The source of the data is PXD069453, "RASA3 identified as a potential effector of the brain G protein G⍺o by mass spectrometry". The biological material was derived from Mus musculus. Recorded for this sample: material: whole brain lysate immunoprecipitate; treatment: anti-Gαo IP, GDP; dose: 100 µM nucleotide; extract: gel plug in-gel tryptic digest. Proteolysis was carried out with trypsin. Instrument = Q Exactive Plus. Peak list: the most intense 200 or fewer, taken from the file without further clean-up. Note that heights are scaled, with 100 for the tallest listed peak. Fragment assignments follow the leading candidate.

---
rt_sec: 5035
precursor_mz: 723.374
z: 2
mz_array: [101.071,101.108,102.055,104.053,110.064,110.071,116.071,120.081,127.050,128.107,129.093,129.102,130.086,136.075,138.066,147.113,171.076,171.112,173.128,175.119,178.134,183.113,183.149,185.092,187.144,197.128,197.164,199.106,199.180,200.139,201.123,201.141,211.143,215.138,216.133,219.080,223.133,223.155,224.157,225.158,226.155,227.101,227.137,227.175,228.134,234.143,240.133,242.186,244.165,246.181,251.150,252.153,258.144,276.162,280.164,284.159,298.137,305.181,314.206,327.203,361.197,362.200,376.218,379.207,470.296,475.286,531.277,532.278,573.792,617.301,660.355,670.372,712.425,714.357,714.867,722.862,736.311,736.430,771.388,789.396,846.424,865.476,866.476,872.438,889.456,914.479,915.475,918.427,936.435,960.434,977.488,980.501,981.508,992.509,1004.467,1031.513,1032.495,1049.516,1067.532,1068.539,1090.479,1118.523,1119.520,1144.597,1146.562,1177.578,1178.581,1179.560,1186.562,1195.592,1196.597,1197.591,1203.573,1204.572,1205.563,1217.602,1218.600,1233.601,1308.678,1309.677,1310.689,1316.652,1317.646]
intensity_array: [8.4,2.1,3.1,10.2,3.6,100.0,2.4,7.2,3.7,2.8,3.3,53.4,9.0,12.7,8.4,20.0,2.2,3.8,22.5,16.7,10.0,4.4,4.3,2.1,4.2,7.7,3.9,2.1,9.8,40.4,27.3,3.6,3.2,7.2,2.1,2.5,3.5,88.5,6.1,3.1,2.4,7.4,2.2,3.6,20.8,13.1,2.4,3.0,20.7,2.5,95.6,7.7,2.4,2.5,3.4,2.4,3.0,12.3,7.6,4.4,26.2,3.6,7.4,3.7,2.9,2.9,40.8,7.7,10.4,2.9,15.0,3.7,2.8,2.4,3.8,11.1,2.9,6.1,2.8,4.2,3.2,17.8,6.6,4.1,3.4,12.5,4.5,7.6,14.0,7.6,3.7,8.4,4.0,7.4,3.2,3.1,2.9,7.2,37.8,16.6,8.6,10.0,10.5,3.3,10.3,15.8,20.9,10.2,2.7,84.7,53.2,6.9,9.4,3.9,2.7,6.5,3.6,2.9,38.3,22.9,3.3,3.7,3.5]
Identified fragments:
175.119 → y1
736.430 → y6
865.476 → y7
980.501 → y8
1067.532 → y9
1195.592 → y10
1308.678 → y11
251.150 → b2
379.207 → b3
1049.516 → y9-H2O
1177.578 → y10-H2O
361.197 → b3-H2O
223.155 → a2
187.144 → int. LT-CO
197.128 → int. LT-H2O
199.180 → int. LL-CO
215.138 → int. LT
227.175 → int. LL
101.071 → Q immonium
102.055 → E immonium
110.071 → H immonium
136.075 → Y immonium
224.157 → a2 isotope
252.153 → b2 isotope
362.200 → b3-H2O isotope
866.476 → y7 isotope
981.508 → y8 isotope
1068.539 → y9 isotope
1178.581 → y10-H2O isotope
1196.597 → y10 isotope
1197.591 → y10 2nd isotope
1309.677 → y11 isotope
1310.689 → y11 2nd isotope
Interpretation: HLQSDEYALLTR 99%
Modified residues: none; Chemical formula: C63H100N18O21; Calculated mass: 1444.7310 Da; Bonds covered: 7 of 11; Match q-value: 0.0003; Protein: Synaptic vesicle glycoprotein 2C (Sv2c, Q69ZS6); Location: 460-471; Observed mass: 1444.733 Da; Order not fixed by the main ion series: Y7-T11
Likely co-fragmented peptide: KLLDELSDPEASK (2+, m/z 722.88): y1 147.113, y2 234.143, b2 242.186, y3 305.181, b4 470.296, y5 531.277, b6 712.425, b8 914.479, y11 1203.573, y12 1316.652